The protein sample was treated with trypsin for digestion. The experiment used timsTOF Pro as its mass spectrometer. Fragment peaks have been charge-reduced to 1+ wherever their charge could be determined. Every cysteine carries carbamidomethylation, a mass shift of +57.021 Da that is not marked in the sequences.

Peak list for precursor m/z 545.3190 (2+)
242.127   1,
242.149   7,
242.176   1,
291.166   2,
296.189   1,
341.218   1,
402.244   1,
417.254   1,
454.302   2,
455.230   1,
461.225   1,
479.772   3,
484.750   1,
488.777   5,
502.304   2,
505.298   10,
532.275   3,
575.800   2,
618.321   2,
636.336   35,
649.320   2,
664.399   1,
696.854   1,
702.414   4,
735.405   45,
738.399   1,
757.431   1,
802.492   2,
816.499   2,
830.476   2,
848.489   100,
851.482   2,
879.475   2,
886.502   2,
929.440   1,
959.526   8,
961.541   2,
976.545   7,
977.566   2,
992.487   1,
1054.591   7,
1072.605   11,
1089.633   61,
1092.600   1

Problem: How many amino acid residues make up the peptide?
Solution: Its length is 9 residues.

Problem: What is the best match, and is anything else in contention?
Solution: {"LQLVMK(hib)SGK": "90%"}

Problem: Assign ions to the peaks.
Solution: 848.489 is y7, 1089.633 is prec, 735.405 is y6, 636.336 is y5, 505.298 is y4, 959.526 is y8-NH3, 976.545 is y8, 242.149 is b2, 488.777 is y8^2, 479.772 is y8-H2O^2, 532.275 is int(VMK(hib)S), 454.302 is b4, 618.321 is y5-H2O, 291.166 is y3, 830.476 is y7-H2O, 886.502 is b7, 341.218 is int(QLV)

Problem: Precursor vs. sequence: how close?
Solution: Calc. m/z 545.3205, error -2.7 ppm.

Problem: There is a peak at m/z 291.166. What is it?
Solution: The ion y3 gives the peak at m/z 291.166; it corresponds to the last 3 residues (SGK), charge 1+.

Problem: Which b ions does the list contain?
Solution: b2, b4 and b7.

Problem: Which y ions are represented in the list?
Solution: y3, y4, y5, y6, y7 and y8.